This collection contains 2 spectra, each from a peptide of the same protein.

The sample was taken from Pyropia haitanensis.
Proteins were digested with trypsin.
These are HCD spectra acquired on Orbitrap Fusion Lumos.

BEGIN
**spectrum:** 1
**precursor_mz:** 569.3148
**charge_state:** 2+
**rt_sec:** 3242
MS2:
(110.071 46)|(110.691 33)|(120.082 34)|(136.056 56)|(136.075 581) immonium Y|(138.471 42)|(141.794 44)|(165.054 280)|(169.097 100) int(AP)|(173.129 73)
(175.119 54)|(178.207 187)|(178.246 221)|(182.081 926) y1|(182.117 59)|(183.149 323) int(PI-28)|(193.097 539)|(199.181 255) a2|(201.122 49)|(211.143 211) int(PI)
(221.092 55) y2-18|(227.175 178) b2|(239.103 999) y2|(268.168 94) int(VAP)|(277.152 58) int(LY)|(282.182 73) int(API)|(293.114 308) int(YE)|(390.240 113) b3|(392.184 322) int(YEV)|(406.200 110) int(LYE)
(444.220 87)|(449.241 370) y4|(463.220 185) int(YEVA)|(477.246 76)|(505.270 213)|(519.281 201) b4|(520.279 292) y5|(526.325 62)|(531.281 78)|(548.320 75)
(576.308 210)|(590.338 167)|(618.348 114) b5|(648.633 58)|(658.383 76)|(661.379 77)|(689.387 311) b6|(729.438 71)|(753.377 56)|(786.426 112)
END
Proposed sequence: LLYEVAPIGY, probability 99%

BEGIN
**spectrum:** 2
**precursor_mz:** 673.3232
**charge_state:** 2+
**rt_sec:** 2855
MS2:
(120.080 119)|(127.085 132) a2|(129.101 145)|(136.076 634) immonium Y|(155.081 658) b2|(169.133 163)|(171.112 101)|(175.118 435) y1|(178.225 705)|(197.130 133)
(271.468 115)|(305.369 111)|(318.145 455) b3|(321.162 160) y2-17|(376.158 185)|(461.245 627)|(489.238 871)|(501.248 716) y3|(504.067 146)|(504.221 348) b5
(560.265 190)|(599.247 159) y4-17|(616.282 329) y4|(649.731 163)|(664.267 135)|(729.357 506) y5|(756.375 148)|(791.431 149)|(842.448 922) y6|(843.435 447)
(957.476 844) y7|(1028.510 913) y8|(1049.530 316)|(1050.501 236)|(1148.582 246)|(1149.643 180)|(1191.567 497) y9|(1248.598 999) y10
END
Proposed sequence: PGYADLIDYYR, probability 90%

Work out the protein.
Uncharacterized protein (I4F81_012594, A0ACC3CJY5, Pyropia yezoensis).

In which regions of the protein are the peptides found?
PGYADLIDYYR (254-264), LLYEVAPIGY (305-314).

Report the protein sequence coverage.
Of the 373 residues in the protein, the peptides cover 21, or 6%.